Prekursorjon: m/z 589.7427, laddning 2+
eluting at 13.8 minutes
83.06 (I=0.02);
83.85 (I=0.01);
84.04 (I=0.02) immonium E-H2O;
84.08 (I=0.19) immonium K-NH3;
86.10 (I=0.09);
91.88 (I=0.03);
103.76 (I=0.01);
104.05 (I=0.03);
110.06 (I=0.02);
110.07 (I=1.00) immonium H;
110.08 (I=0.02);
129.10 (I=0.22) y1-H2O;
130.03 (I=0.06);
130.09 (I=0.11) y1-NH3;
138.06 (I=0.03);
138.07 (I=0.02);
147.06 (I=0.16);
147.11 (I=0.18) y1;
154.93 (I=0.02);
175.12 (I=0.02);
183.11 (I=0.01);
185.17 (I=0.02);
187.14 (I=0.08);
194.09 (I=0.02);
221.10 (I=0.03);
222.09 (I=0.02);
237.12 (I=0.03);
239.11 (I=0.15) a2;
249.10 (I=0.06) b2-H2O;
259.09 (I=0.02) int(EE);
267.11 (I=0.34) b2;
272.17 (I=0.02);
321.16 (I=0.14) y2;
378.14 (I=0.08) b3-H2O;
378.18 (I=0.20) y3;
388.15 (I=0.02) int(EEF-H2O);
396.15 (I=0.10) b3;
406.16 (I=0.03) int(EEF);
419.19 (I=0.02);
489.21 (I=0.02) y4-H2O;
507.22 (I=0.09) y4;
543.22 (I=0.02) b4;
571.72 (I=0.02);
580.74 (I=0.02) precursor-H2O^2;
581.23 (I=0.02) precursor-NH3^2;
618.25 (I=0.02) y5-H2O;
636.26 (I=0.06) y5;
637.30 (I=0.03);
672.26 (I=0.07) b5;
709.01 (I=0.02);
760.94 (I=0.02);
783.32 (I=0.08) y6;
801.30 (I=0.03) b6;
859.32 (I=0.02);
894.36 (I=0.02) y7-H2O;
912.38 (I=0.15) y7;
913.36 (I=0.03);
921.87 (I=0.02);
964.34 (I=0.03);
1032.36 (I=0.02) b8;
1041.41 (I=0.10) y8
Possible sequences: {"HEEFEEGC(pam)K": "99%"}
PTMs: propionamide on C8; Molecular formula: C49H71N13O19S; Monoisotopic mass: 1177.4710 Da; Share of listed intensity explained: 79%; Backbone bonds with an ion: 8 of 8; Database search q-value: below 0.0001; Neutral mass: 1177.471 Da; Order taken from the database: none

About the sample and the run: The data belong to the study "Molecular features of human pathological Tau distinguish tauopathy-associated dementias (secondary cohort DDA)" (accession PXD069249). This one is from Homo sapiens. The sample: material: brain tissue, Brodmann area 39; extract: sarkosyl-insoluble fraction; clinical group: corticobasal degeneration. Digestion of the proteins employed trypsin. Setup: Q Exactive HF, HCD.